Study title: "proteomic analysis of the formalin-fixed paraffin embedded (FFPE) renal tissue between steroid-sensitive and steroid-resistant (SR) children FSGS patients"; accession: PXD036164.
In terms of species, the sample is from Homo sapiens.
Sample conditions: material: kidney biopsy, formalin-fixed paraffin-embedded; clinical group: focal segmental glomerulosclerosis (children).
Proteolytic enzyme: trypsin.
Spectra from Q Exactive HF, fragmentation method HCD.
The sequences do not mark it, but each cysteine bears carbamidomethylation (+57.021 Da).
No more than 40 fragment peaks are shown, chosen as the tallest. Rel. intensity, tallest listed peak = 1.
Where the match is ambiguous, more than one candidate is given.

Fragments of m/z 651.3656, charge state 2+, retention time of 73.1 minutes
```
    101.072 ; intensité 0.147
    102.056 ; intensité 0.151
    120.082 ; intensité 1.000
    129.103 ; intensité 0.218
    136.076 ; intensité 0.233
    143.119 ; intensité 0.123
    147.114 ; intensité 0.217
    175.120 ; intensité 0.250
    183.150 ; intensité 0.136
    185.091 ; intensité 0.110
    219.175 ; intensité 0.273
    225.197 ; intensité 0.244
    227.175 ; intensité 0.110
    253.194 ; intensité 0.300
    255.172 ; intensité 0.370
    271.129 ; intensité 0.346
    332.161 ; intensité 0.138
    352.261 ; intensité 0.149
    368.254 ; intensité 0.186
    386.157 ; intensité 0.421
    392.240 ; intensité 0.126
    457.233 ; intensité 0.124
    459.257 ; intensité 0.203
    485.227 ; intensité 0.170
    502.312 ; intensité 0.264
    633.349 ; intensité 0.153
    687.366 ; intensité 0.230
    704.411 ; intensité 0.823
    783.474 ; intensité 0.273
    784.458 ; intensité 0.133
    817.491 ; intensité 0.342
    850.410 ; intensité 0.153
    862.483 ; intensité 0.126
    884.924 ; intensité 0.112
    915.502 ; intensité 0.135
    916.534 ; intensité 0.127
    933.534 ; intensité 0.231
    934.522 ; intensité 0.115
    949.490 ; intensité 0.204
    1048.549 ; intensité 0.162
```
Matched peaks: 102.056 imm(E), 120.082 imm(F), 175.120 y1, 271.129 b2, 386.157 b3, 457.233 a4, 485.227 b4, 704.411 y6, 817.491 y7
Likeliest peptide: [Formyl]-LEDVLPLAFTR
Confidence: high, 90%
Next best: -
Elemental formula: C60H96N14O18 | Precursor error: +10.7 ppm | Share of listed intensity explained: 39% | Backbone bonds with an ion: 5 of 10 | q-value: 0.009 | Source protein: Heterochromatin protein 1-binding protein 3 (HP1BP3, Q5SSJ5) | Residues: 259-269